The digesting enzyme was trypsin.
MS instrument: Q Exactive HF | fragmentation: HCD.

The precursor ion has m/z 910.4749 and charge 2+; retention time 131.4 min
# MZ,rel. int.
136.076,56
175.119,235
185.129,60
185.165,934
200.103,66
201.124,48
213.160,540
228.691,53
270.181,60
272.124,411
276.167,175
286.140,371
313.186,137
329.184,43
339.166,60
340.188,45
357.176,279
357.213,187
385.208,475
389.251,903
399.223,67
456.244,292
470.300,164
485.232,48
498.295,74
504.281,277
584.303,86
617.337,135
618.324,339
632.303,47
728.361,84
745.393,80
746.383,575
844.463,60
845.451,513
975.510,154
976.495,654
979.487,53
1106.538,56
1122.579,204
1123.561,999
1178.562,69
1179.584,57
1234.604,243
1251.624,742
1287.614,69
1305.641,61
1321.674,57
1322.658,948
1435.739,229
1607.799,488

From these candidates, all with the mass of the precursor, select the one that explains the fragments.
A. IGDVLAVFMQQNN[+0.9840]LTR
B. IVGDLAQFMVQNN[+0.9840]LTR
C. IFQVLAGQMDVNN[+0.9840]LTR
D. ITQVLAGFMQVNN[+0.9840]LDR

The answer is B. Matched ions (b and y): 12 for A, 19 for B, 5 for C and 2 for D.

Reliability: 0.98
Marked peaks: 175.119 is y1 | 185.129 is int(LA) | 185.165 is a2 | 200.103 is int(AQ) | 213.160 is b2 | 270.181 is b3 | 272.124 is int(VGD) | 276.167 is y2 | 286.140 is int(GDL) | 313.186 is int(LAQ) | 357.176 is int(GDLA) | 357.213 is a4 | 385.208 is b4 | 389.251 is y3 | 470.300 is a5 | 498.295 is b5 | 504.281 is y4 | 618.324 is y5 | 728.361 is y6-H2O | 746.383 is y6 | 844.463 is b8 | 845.451 is y7 | 975.510 is b9 | 976.495 is y8 | 1106.538 is y9-NH3 | 1123.561 is y9 | 1234.604 is y10-NH3 | 1251.624 is y10 | 1305.641 is y11-NH3 | 1322.658 is y11 | 1435.739 is y12 | 1607.799 is y14